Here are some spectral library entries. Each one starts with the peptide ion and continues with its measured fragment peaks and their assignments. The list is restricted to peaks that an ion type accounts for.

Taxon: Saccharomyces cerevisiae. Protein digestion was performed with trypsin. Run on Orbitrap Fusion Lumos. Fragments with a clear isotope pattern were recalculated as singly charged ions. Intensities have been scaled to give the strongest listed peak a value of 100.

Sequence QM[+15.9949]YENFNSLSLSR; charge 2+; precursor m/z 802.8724
201.123	5	internal SL
244.093	6	internal EN
245.125	6	y(2)-NH3
258.090	10	b(2)-H2O
259.075	43	b(2)-NH3
262.151	13	y(2)
265.118	5	internal YE-CO
276.101	15	b(2)
293.113	19	internal YE
375.235	9	y(3)
407.157	7	internal YEN
422.137	17	b(3)-NH3
462.267	28	y(4)
551.185	8	b(4)-NH3
575.352	14	y(5)
662.383	32	y(6)
759.400	9	y(7)-NH3
776.426	53	y(7)
812.293	6	b(6)-NH3
906.472	6	y(8)-NH3
923.495	60	y(8)
1020.511	17	y(9)-NH3
1037.537	91	y(9)
1148.568	7	y(10)-H2O
1149.554	14	y(10)-NH3
1166.579	51	y(10)
1311.635	5	y(11)-H2O
1312.617	10	y(11)-NH3
1329.644	100	y(11)
Estimated probability: 0.99

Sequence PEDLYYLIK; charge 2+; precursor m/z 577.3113
199.108	62	a(2)
227.103	33	b(2)
229.119	3	internal DL
242.186	3	y(2)-H2O
249.160	3	internal LY-CO
260.197	25	y(2)
277.155	11	internal LY
299.140	3	internal YY-CO
327.135	8	internal YY
342.130	48	b(3)
358.160	10	internal EDL
373.282	20	y(3)
390.240	3	internal YLI
392.182	26	internal DLY
427.220	11	a(4)
440.219	19	internal LYY
455.214	17	b(4)
521.225	8	internal EDLY
536.345	24	y(4)
553.303	5	internal LYYL
555.246	25	internal DLYY
590.283	12	a(5)
600.268	4	b(5)-H2O
618.278	27	b(5)
699.408	26	y(5)
753.347	10	a(6)
763.330	6	b(6)-H2O
781.341	35	b(6)
812.493	22	y(6)
866.431	11	a(7)
876.414	4	b(7)-H2O
894.425	14	b(7)
927.519	90	y(7)
1007.513	3	b(8)
1038.553	10	y(8)-H2O
1056.562	100	y(8)
1153.615	67	prec
Estimated probability: 0.99

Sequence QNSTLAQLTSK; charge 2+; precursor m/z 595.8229
187.144	5	internal TL-CO
200.103	8	internal AQ
215.139	4	internal TL
216.135	7	y(2)-H2O
225.099	13	b(2)-H2O
226.083	24	b(2)-NH3
234.145	26	y(2)
243.109	12	b(2)
312.131	6	b(3)-H2O
313.115	7	b(3)-NH3
313.188	11	internal LAQ
317.182	4	y(3)-H2O
335.193	39	y(3)
413.179	5	b(4)-H2O
414.163	11	b(4)-NH3
414.236	6	internal TLAQ
430.267	5	y(4)-H2O
448.277	28	y(4)
526.263	6	b(5)-H2O
527.248	4	b(5)-NH3
558.326	7	y(5)-H2O
559.310	12	y(5)-NH3
576.336	26	y(5)
598.286	4	b(6)-NH3
629.364	5	y(6)-H2O
630.348	4	y(6)-NH3
647.374	100	y(6)
725.358	25	b(7)-H2O
760.458	56	y(7)
838.442	13	b(8)-H2O
843.493	3	y(8)-H2O
861.505	30	y(8)
930.526	5	y(9)-H2O
939.490	5	b(9)-H2O
948.537	49	y(9)
1026.527	3	b(10)-H2O
1062.580	14	y(10)
Estimated probability: 0.99

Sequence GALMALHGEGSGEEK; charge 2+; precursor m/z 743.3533
242.150	57	b(3)
258.145	32	y(2)-H2O
276.156	30	y(2)
373.191	15	b(4)
416.233	18	a(5)
444.228	43	b(5)
462.220	11	y(4)
465.203	10	y(9)²⁺
529.319	8	a(6)
549.251	11	y(5)
557.312	8	b(6)
606.274	43	y(6)
666.375	23	a(7)
694.372	16	b(7)
792.339	72	y(8)
911.388	8	y(9)-H2O
929.398	75	y(9)
1042.482	100	y(10)
Estimated probability: 0.99

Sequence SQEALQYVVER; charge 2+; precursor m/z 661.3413
199.071	11	b(2)-NH3
216.098	46	b(2)
304.162	9	y(2)
345.141	18	b(3)
399.150	15	b(4)-NH3
403.230	12	y(3)
416.178	13	b(4)
502.300	12	y(4)
665.363	32	y(5)
776.400	19	y(6)-NH3
793.422	55	y(6)
906.505	54	y(7)
977.543	66	y(8)
1088.574	9	y(9)-H2O
1106.585	100	y(9)
Estimated probability: 0.99